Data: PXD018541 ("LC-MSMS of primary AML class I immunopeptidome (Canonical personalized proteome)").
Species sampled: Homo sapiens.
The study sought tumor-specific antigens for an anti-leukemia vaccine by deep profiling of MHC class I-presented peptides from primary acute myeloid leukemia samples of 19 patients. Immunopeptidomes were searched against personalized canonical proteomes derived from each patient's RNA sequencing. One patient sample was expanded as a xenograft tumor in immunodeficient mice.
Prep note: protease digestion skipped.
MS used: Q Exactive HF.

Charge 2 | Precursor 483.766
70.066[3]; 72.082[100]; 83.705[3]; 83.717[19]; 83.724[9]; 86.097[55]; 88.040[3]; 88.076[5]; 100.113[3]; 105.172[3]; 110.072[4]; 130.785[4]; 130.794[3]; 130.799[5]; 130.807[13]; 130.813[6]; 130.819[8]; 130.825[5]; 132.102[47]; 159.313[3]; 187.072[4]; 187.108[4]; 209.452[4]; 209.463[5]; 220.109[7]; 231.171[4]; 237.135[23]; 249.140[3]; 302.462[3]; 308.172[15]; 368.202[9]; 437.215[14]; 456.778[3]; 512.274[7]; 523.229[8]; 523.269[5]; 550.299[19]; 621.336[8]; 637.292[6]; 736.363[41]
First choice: VHAELADVL
Confidence in the match: 0.99
Alternatives: none
Formula: C43H71N11O14 | Theoretical neutral mass: 965.5182 Da | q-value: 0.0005 | Neutral mass: 965.517 Da | Residues whose order the peaks leave open: V1-H2
Peak annotations: 72.082 imm(V); 86.097 imm(L/I); 88.040 imm(D); 110.072 imm(H); 132.102 y1; 187.072 int AD; 231.171 y2; 237.135 b2; 308.172 b3; 437.215 b4; 550.299 b5; 621.336 b6; 736.363 b7